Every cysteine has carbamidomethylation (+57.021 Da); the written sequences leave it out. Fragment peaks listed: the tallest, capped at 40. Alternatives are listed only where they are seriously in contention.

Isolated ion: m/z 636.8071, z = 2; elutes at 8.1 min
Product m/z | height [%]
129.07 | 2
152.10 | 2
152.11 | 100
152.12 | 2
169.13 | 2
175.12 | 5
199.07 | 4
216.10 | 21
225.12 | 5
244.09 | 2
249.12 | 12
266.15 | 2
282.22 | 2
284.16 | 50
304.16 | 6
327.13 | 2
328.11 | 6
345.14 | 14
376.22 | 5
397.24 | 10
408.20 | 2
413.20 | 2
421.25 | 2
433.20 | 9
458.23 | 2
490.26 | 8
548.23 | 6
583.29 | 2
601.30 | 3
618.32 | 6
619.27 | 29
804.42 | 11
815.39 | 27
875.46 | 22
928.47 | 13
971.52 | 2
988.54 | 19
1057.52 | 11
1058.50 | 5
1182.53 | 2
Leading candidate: TNELK(+68.03)ADEER (99%)
Formula: C52H85N15O22
Monoisotopic mass: 1271.5994 Da
Precursor mass error: +0.2 ppm
Intensity explained: 36%
Cleavages seen: 8 of 9
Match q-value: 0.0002
Organism: Escherichia coli
Stretches of unproven order: T1-N2
Peak labels: y1+ 175.12 | b2-NH3+ 199.07 | b2+ 216.10 | y2+ 304.16 | b3-H2O+ 327.13 | b3-NH3+ 328.11 | b3+ 345.14 | y6++ 408.20 | y3+ 433.20 | b4+ 458.23 | y4+ 548.23 | y5+ 619.27 | y6+ 815.39 | y7+ 928.47 | y8+ 1057.52

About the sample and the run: Taxon: Escherichia coli. Sample details: material: whole-cell protein; genotype: wild type; extract: crotonyl-lysine peptide enrichment. Protease for the digest: trypsin. The fragmentation method was HCD, and the measurements were made on Q Exactive.